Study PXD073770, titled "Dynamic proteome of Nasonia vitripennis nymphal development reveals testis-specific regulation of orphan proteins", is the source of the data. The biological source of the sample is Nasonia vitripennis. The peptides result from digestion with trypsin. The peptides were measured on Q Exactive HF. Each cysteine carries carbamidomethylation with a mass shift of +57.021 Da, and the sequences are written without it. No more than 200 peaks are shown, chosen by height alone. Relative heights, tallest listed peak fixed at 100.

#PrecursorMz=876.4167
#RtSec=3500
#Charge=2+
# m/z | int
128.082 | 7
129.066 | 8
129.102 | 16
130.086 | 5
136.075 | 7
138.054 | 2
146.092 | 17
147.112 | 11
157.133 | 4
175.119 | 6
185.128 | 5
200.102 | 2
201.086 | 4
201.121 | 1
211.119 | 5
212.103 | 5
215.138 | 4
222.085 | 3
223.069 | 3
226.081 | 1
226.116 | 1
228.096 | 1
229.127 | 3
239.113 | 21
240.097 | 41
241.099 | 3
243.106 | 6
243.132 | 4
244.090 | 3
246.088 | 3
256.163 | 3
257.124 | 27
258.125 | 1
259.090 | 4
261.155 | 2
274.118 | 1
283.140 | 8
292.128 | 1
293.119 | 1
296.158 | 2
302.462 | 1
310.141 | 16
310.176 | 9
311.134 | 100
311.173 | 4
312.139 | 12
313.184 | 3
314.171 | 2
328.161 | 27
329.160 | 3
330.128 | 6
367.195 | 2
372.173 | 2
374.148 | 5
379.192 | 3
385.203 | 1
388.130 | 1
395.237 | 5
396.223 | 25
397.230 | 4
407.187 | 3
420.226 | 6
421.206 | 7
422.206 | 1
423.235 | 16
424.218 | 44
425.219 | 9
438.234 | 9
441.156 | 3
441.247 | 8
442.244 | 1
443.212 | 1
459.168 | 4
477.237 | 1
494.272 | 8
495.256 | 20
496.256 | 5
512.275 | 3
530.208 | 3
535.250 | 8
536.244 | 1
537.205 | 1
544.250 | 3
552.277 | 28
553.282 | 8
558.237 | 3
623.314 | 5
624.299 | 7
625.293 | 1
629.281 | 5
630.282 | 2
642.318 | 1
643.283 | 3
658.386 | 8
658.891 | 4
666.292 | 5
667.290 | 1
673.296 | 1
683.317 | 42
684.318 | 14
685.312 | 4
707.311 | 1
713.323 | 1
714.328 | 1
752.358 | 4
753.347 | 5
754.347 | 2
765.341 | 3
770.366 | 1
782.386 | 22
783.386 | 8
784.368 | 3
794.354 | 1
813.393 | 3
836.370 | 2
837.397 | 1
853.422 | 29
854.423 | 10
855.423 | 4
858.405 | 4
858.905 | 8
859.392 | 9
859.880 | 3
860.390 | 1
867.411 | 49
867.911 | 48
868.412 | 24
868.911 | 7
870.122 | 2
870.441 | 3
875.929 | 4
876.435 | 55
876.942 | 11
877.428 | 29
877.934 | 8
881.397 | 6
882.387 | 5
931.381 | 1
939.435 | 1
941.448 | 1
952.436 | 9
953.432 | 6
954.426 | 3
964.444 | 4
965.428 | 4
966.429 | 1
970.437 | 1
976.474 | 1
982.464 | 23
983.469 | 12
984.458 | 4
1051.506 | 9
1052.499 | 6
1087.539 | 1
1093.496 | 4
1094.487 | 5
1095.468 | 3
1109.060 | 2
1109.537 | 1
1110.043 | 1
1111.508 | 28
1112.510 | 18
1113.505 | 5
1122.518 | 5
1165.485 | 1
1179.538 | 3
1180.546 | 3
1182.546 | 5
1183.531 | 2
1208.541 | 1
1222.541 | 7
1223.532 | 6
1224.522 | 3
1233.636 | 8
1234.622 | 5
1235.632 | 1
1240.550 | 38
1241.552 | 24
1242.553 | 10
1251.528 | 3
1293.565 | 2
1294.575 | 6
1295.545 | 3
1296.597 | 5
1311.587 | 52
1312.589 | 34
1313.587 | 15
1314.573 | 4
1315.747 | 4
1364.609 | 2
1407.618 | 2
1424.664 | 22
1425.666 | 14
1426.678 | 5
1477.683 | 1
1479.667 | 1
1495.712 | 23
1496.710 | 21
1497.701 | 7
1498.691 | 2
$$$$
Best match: QQALAEEEAVMNQYK, confident
Mods: none
Formula: C74H118N20O27S
Bond coverage: 13 of 14
Neutral mass: 1750.819 Da
Order taken from the database: none
Peak assignments: b_3-NH3+ 311.134; y_11+ 1311.587; p-H2O++ 867.411; p-H2O++ iso1 867.911; b_4-NH3+ 424.218; y_5+ 683.317; b_2-NH3+ 240.097; y_10+ 1240.550; y_11+ iso1 1312.589; y_7+ 853.422; y_4+ 552.277; y_9+ 1111.508; b_3+ 328.161; b_2+ 257.124; y_10+ iso1 1241.552; p-H2O++ iso2 868.412; y_13+ 1495.712; y_8+ 982.464; y_12+ 1424.664; y_6+ 782.386; y_13+ iso1 1496.710; b_2-H2O+ 239.113; b_5-NH3+ 495.256; y_9+ iso1 1112.510; b_4-H2O+ 423.235; y_1-H2O+ 129.102; y_11+ iso2 1313.587; y_5+ iso1 684.318; y_12+ iso1 1425.666; b_3-NH3+ iso1 312.139; y_8+ iso1 983.469; y_1+ 147.112; y_7+ iso1 854.423; y_10+ iso2 1242.553; b_9-H2O+ 952.436; b_10-H2O+ 1051.506; y_2+ 310.176; b_4-NH3+ iso1 425.219; y_3+ 438.234; b_5-H2O+ 494.272; y_4-NH3+ 535.250; y_6+ iso1 783.386; y_4+ iso1 553.282; b_4+ 441.247; y_3-NH3+ 421.206; y_10-H2O+ 1222.541; b_6-NH3+ 624.299; Imm-Y 136.075; p-H2O++ iso3 868.911; y_13+ iso2 1497.701; internal-AEE 330.128; b_9-H2O+ iso1 953.432; y_3-H2O+ 420.226; b_8-H2O+ 881.397; internal-NQ 243.106; y_5-NH3+ 666.292; b_7-NH3+ 753.347; y_9+ iso2 1113.505; b_12-H2O+ 1296.597; y_1-NH3+ 130.086; b_11-H2O+ 1182.546; internal-AL 185.128; internal-MNQ 374.148; b_5-NH3+ iso1 496.256; b_6-H2O+ 623.314; y_9-NH3+ 1094.487; y_12+ iso2 1426.678; b_8-NH3+ 882.387; internal-AL-CO 157.133; b_7-H2O+ 752.358; internal-AE 201.086; y_7+ iso2 855.423; y_9-H2O+ 1093.496; internal-EE 259.090; internal-AEEE 459.168; internal-MN 246.088; internal-QAL 313.184; b_2-NH3+ iso1 241.099; a_2+ 229.127; y_11-H2O+ 1293.565; b_7-NH3+ iso1 754.347; internal-QA 200.102; internal-LAE-H2O 296.158; b_11-NH3+ 1183.531; internal-LAE 314.171; b_2+ iso1 258.125; y_5-NH3+ iso1 667.290; b_9+ 970.437; internal-QY 292.128; y_3-NH3+ iso1 422.206; b_7+ 770.366; internal-LAEE 443.212